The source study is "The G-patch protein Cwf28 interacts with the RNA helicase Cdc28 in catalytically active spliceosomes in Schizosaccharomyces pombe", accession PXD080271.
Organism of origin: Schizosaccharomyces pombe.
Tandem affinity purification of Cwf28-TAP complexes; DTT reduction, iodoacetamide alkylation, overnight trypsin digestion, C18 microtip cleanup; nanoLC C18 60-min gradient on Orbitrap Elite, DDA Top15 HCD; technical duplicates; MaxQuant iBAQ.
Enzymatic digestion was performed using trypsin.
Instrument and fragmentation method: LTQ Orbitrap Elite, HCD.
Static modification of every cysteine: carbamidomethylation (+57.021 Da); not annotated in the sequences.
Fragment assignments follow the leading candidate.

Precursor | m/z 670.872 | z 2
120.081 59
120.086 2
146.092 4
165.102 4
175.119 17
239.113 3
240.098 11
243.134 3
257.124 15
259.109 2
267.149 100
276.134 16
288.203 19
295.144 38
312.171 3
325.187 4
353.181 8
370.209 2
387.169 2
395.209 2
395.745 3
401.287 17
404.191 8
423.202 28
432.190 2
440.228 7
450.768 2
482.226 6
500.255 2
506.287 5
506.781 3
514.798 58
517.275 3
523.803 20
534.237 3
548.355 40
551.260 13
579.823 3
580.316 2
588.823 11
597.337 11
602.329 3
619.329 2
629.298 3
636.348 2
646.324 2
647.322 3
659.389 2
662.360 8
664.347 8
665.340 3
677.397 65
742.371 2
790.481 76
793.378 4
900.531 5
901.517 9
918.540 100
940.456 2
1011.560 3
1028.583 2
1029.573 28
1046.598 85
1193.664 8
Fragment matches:
- 175.12: y1
- 288.20: y2
- 401.29: y3
- 548.36: y4
- 677.40: y5
- 790.48: y6
- 395.75: y6++
- 918.54: y7
- 1046.60: y8
- 523.80: y8++
- 1193.66: y9
- 597.34: y9++
- 295.14: b2
- 423.20: b3
- 551.26: b4
- 664.35: b5
- 940.46: b7
- 659.39: y5-H2O
- 900.53: y7-H2O
- 901.52: y7-NH3
- 450.77: y7-H2O++
- 1028.58: y8-H2O
- 1029.57: y8-NH3
- 514.80: y8-H2O++
- 588.82: y9-NH3++
- 534.24: b4-NH3
- 647.32: b5-NH3
- 267.15: a2
- 395.21: a3
- 636.35: a5
- 662.36: parent-NH3++
- 243.13: int LE
- 257.12: int QQ
- 276.13: int FQ
- 370.21: int QQL
- 404.19: int FQQ
- 517.28: int FQQL
- 120.08: immonium F
ID: FFQQLEFLLR (99%)
Modified residues: none
Chemical formula: C66H97N15O15
Theoretical neutral mass: 1339.7289 Da
Bonds covered: 9 of 9
Organism: Schizosaccharomyces pombe
Observed mass: 1339.729 Da